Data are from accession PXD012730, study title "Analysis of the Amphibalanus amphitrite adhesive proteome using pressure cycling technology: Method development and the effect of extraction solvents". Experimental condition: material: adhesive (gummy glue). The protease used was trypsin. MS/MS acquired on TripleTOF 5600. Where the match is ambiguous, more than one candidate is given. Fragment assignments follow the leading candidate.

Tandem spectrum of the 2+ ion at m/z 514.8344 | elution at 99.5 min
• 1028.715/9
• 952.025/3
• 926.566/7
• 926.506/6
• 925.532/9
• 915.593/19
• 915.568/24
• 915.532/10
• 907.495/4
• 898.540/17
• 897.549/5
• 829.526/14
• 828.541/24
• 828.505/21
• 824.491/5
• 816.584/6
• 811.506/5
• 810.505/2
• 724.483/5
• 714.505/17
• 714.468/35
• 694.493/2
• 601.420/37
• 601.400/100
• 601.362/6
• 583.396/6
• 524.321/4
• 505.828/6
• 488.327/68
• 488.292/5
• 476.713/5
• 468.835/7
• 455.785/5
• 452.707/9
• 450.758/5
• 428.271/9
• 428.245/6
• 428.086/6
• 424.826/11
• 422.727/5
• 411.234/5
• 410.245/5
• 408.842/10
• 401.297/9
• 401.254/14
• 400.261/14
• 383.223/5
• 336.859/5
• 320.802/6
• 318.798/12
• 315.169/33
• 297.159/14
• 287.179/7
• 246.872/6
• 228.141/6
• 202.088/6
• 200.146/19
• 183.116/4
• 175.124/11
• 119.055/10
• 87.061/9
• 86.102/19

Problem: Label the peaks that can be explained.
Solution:
y1 +R: 175.124
y3 +LL: 401.297
y4 +S: 488.327
y5 +L: 601.400
y6 +I: 714.505
y7 +N: 828.541
y8 +S: 915.568
b3 +LSN: 315.169
b4 +I: 428.245
y5-H2O: 583.396
y7-H2O: 810.505
y7-NH3: 811.506
y8-H2O: 897.549
y8-NH3: 898.540
b2-H2O: 183.116
b3-H2O: 297.159
b4-H2O: 410.245
b4-NH3: 411.234
b5-NH3: 524.321
a3: 287.179
a4: 400.261
precursor-H2O²⁺: 505.828
internal NI-CO: 200.146
internal SN: 202.088
internal NI: 228.141

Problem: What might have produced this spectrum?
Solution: LSNILSLLR (99%)

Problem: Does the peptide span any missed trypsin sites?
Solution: Zero missed sites.

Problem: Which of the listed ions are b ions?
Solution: b3 and b4.